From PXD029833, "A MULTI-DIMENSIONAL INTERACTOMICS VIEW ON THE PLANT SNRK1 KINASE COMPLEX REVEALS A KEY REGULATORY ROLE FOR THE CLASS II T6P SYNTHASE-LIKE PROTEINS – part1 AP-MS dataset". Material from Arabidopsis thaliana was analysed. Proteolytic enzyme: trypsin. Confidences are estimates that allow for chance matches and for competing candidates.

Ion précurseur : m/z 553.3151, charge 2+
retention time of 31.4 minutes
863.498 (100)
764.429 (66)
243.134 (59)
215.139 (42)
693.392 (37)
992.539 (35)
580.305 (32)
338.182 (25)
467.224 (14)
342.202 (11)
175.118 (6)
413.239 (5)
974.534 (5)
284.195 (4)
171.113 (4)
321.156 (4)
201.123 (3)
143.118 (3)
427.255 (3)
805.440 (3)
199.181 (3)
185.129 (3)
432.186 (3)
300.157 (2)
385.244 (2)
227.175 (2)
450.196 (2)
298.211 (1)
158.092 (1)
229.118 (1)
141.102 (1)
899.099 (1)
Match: IEVALIEYR - 99%
Precursor error: -2.0 ppm | Bond coverage: 8 of 8 | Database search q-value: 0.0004
Fragment annotation: 143.118 [internal-VA-28]; 158.092 [y1-17]; 171.113 [internal-VA]; 175.118 [y1]; 185.129 [internal-AL]; 199.181 [internal-LI-28]; 201.123 [internal-EV-28]; 215.139 [a2]; 227.175 [internal-LI]; 229.118 [internal-EV]; 243.134 [b2]; 284.195 [internal-VAL]; 298.211 [internal-ALI]; 300.157 [internal-EVA]; 321.156 [y2-17]; 338.182 [y2]; 342.202 [b3]; 385.244 [a4]; 413.239 [b4]; 427.255 [internal-ALIE]; 450.196 [y3-17]; 467.224 [y3]; 580.305 [y4]; 693.392 [y5]; 764.429 [y6]; 863.498 [y7]; 974.534 [y8-18]; 992.539 [y8]